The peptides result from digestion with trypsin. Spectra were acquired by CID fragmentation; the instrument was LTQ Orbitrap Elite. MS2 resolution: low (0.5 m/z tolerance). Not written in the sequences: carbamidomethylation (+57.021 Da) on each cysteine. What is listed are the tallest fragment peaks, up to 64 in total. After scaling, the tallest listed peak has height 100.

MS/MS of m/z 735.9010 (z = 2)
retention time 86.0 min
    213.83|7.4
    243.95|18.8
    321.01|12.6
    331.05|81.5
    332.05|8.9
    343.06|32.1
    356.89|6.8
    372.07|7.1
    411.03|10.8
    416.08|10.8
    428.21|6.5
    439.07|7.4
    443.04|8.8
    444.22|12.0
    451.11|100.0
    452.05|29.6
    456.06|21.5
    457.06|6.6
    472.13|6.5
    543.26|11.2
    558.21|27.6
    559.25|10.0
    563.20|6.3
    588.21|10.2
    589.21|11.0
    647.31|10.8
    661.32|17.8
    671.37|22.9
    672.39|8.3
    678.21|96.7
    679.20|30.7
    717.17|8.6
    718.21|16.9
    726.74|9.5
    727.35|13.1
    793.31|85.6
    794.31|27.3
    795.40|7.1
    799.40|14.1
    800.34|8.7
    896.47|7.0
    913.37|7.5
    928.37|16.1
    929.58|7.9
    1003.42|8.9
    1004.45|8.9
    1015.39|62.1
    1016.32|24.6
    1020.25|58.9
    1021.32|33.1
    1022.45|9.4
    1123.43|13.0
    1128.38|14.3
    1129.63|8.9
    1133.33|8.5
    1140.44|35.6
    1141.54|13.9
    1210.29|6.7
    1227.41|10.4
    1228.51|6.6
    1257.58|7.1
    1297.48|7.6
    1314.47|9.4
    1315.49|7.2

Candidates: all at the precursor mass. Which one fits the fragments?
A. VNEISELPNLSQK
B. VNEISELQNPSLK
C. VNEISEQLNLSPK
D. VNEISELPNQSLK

The answer is C. Series b and y, matched ions: 11 for A, 13 for B, 17 for C and 11 for D.

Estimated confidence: very high, 99%
Explained peaks: y2 = 243.95; y3 = 331.05; y4 = 444.22; y5 = 558.21; y6 = 671.37; y7 = 799.40; y8 = 928.37; y9 = 1015.39; y10 = 1128.38; y11 = 1257.58; b3 = 343.06; b4 = 456.06; b5 = 543.26; b8 = 913.37; b10 = 1140.44; b11 = 1227.41; b4-NH3 = 439.07; b10-NH3 = 1123.43; a4 = 428.21; p-H2O++ = 726.74; b4 M+1 = 457.06; y5 M+1 = 559.25; y6 M+1 = 672.39; y7 M+1 = 800.34; y9 M+1 = 1016.32; b10 M+1 = 1141.54; b11 M+1 = 1228.51